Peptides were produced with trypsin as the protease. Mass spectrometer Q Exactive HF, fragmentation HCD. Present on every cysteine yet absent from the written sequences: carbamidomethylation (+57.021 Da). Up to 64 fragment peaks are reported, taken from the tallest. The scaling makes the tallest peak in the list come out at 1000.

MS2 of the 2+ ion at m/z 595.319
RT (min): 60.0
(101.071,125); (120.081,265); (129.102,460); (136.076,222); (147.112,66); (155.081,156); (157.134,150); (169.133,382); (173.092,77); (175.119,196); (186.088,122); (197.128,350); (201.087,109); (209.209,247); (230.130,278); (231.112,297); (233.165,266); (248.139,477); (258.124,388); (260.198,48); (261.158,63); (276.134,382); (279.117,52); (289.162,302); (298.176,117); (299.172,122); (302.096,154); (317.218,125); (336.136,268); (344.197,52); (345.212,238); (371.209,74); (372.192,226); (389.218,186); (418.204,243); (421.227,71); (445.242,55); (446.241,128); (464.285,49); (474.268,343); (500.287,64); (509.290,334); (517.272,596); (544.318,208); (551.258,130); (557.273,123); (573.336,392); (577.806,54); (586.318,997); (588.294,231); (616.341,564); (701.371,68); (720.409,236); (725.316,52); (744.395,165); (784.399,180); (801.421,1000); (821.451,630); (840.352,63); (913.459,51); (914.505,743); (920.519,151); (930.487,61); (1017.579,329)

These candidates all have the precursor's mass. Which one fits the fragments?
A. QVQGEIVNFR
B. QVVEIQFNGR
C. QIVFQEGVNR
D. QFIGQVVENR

Option D. The b and y ions that match come to 2 for A, 1 for B, 3 for C and 11 for D.

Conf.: confident, 99%
Identified fragments: 101.071 [a1] | 120.081 [imm. F] | 175.119 [y1] | 186.088 [int(GQ)] | 233.165 [int(FI-CO)] | 248.139 [a2] | 258.124 [b2-H2O] | 261.158 [int(FI)] | 276.134 [b2] | 289.162 [y2] | 299.172 [int(IGQ)] | 371.209 [b3-H2O] | 372.192 [b3-NH3] | 389.218 [b3] | 418.204 [y3] | 446.241 [b4] | 517.272 [y4] | 557.273 [b5-NH3] | 586.318 [precursor-H2O(2+)] | 616.341 [y5] | 744.395 [y6] | 784.399 [y7-NH3] | 801.421 [y7] | 914.505 [y8]